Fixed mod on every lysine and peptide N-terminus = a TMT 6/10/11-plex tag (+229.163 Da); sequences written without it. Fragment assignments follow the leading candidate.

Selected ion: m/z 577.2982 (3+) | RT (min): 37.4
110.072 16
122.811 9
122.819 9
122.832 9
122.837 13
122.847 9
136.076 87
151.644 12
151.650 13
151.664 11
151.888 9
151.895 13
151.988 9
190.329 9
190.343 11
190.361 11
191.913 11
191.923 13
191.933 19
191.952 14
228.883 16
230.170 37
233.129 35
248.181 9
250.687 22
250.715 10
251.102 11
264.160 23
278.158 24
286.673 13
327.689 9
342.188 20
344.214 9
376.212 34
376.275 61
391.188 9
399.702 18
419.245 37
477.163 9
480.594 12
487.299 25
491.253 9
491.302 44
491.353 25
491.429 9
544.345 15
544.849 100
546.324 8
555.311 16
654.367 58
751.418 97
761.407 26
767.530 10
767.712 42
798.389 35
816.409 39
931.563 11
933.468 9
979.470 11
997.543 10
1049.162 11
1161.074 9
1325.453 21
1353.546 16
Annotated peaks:
376.28 y1
491.30 y2
654.37 y3
327.69 y3++
751.42 y4
376.21 y4++
344.21 b1
816.41 b6
979.47 b7
555.31 b4-H2O
798.39 b6-H2O
136.08 imm(Y)
230.17 tag ion
Match: NGTAQDYPYDK, probability 99%
Error: +0.2 ppm | Intensity explained: 39% | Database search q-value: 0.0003 | Precursor neutral mass: 1728.873 Da | Order not fixed by the main ion series: G2-D6

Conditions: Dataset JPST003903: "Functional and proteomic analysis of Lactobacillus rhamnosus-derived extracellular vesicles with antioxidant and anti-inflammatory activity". Species: Lacticaseibacillus rhamnosus. Cleaved with trypsin. Precursor fragmentation: HCD.